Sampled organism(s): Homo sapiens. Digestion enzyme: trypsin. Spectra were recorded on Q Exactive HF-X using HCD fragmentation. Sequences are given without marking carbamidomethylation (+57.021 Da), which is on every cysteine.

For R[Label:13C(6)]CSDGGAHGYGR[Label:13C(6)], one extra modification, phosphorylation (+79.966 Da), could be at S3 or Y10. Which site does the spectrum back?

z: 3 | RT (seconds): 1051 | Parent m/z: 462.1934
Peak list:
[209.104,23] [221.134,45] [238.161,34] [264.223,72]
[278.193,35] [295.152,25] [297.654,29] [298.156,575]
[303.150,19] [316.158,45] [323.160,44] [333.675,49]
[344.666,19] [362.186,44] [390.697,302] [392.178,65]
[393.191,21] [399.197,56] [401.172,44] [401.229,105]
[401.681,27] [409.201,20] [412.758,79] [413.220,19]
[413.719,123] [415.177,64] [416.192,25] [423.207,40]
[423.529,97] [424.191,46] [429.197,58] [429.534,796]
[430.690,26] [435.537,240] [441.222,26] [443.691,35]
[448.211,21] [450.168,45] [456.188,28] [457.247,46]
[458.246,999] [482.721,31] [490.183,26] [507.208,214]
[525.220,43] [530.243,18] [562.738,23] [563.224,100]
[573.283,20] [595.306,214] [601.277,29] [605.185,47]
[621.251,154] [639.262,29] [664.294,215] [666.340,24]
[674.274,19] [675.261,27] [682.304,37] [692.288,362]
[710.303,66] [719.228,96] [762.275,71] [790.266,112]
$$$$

Result: site S3, R[Label:13C(6)]CS[Phospho]DGGAHGYGR[Label:13C(6)]. The site that agrees with y_5++ at 298.156, y_8++ at 390.697 and y_4+ at 458.246 is S3 and not Y10.

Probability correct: 99%
Annotation: y_2+ at 238.161, y_3+ at 401.229, y_4+ at 458.246, y_5+ at 595.306, y_5++ at 298.156, y_6+ at 666.340, y_6++ at 333.675, y_7++ at 362.186, y_8++ at 390.697, y_9++ at 448.211, b_2+ at 323.160, b_4+ at 605.185, b_6+ at 719.228, b_7+ at 790.266, y_2-NH3+ at 221.134, y_4-NH3+ at 441.222, y_10-H3PO4++ at 482.721, y_11-H3PO4++ at 562.738, b_3-H3PO4+ at 392.178, b_4-H3PO4+ at 507.208, b_6-H3PO4+ at 621.251, b_7-H3PO4+ at 692.288, b_8-H3PO4++ at 415.177, b_9-H3PO4++ at 443.691, b_10-H3PO4++ at 525.220, a_7+ at 762.275, prec-H3PO4+++ at 429.534, prec-H2O+++ at 456.188, AH internal at 209.104